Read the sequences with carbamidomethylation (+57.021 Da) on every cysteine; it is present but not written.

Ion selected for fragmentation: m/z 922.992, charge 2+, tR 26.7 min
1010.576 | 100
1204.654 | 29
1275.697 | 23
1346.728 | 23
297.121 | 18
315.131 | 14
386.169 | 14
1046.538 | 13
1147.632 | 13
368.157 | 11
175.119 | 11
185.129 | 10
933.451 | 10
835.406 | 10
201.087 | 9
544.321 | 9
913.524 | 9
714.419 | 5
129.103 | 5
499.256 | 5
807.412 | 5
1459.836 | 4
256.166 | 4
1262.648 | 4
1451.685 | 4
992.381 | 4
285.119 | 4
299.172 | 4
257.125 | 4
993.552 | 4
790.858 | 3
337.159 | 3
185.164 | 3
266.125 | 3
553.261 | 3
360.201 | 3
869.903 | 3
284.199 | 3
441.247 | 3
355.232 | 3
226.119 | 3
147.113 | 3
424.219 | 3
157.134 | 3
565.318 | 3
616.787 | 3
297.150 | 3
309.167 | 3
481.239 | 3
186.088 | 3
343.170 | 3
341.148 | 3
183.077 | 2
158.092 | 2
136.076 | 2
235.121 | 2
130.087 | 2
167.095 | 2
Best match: EANALAAGHPAQAVAINAR
Certainty: 0.99
Monoisotopic mass: 1843.9653 Da; Explained intensity: 80%; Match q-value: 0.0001
Peaks accounted for: y10 at 1010.576; y12 at 1204.654; y13 at 1275.697; y14 at 1346.728; b3-H2O at 297.121; b3 at 315.131; b4 at 386.169; y11 at 1147.632; b4-H2O at 368.157; y1 at 175.119; internal AL at 185.129; b9 at 835.406; b2 at 201.087; y5 at 544.321; y9 at 913.524; y7 at 714.419; b5 at 499.256; a9 at 807.412; y15 at 1459.836; internal ALA at 256.166; internal NAL at 299.172; internal ANA at 257.125; y10-NH3 at 993.552; internal AGH at 266.125; b6-NH3 at 553.261; y3 at 360.201; internal VAI at 284.199; internal AVAI at 355.232; internal AL-CO at 157.134; b5-H2O at 481.239; internal AN at 186.088; y3-NH3 at 343.170; b2-H2O at 183.077; y1-NH3 at 158.092; internal HP at 235.121

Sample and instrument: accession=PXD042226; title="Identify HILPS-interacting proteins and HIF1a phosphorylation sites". Organism(s): Homo sapiens. Experimental condition: material: in vitro kinase reaction (recombinant GST-HIF1a); treatment: kinase: PLK1 K82R (kinase-dead control). Enzyme used for proteolysis: trypsin. Instrument: Q Exactive; fragmentation: HCD.